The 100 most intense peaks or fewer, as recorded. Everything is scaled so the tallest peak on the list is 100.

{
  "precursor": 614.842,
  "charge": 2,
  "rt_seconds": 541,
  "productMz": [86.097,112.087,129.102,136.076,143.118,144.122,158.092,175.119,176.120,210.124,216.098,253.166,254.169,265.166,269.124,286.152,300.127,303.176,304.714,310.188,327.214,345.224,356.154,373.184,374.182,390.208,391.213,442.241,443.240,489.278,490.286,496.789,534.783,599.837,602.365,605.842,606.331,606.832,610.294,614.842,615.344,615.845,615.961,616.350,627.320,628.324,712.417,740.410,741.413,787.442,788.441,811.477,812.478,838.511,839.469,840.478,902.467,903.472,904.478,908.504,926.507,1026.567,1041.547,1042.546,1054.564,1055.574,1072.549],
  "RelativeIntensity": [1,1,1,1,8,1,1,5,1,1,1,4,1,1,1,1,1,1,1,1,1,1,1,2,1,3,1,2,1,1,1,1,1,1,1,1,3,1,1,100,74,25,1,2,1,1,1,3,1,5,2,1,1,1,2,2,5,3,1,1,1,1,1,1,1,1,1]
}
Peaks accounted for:
  175.119 y1
  303.176 y2
  390.208 y3
  489.278 y4
  602.365 y5
  787.442 y7
  902.467 y8
  327.214 b2
  442.241 b3
  627.320 b5
  740.410 b6
  839.469 b7
  926.507 b8
  1054.564 b9
  158.092 y1-NH3
  286.152 y2-NH3
  373.184 y3-NH3
  712.417 y6-H2O
  1041.547 y9-NH3
  310.188 b2-NH3
  610.294 b5-NH3
  908.504 b8-H2O
  143.118 a1
  811.477 a7
  1026.567 a9
  605.842 precursor-H2O++
  606.331 precursor-NH3++
  614.842 precursor++
  216.098 internal SQ
  86.097 Imm-L/I
  112.087 Imm-R-NH3
  144.122 a1 13C
  176.120 y1 13C
  391.213 y3 13C
  443.240 b3 13C
  490.286 y4 13C
  606.832 precursor-NH3++ 13C
  615.344 precursor++ 13C
  615.845 precursor++ 13C2
  616.350 precursor++ 13C3
  628.324 b5 13C
  741.413 b6 13C
  788.441 y7 13C
  812.478 a7 13C
  840.478 b7 13C
  903.472 y8 13C
  904.478 y8 13C2
  1042.546 y9-NH3 13C
  1055.574 b9 13C
Peptide candidates: {"(+57.02)-LRDGQLVSQR": "moderate, 75%"}
Neutral mass: 1227.669 Da

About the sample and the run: The analysed material came from Homo sapiens. Experimental condition: material: cell lysate GST pull-down; extract: GST affinity purification, tryptic peptides. Digested with trypsin. Recorded with HCD fragmentation (instrument: Q Exactive).